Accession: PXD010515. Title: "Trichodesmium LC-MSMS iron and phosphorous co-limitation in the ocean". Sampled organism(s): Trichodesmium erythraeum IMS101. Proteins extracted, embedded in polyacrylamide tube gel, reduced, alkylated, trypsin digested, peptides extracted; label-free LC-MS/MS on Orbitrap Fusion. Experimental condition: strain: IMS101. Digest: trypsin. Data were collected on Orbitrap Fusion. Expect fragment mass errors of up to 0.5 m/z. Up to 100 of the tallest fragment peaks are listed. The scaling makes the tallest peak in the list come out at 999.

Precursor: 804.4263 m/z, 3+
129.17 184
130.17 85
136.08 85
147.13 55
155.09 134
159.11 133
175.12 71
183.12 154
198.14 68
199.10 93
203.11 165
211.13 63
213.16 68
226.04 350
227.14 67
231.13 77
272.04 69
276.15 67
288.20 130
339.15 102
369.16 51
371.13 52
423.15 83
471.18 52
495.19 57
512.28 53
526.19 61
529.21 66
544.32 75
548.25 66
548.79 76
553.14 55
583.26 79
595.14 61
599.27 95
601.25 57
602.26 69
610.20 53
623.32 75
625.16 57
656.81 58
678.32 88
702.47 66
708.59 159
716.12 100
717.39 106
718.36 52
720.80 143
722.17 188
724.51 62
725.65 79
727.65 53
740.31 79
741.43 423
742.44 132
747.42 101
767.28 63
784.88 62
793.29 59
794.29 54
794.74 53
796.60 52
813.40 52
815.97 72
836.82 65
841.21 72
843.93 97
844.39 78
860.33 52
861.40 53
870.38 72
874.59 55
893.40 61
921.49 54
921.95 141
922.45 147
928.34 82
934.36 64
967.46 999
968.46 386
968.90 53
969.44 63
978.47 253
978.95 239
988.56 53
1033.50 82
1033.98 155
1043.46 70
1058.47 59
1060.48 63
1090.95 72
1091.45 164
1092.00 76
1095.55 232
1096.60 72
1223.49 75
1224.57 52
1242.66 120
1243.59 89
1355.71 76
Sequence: VMPQLGVDESLFKPEPQVELR, very strong, 99%
Modified residues: none | Chemical formula: C108H175N27O33S | Cleavages seen: 14 of 20 | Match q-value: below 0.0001 | From protein: Glycosyl transferase, group 1 (Tery_1099, Q116W0) | Residues: 172-192 | Taxon: Trichodesmium erythraeum | Measured neutral mass: 2410.257 Da
What each peak is:
y1: 175.12
a2: 203.11
b2-H2O: 213.16
b2: 231.13
y2: 288.20
y9²⁺: 548.25
y11²⁺: 678.32
y12²⁺: 722.17
y6: 741.43
y6 13C: 742.44
y14²⁺: 843.93
y7: 870.38
y15²⁺: 893.40
y16²⁺: 922.45
y8: 967.46
y8 13C: 968.46
y17²⁺: 978.47
y18-H2O²⁺: 1033.50
y19²⁺: 1091.45
y9: 1095.55
y9 13C: 1096.60
y10: 1242.66
y10 13C: 1243.59
y11: 1355.71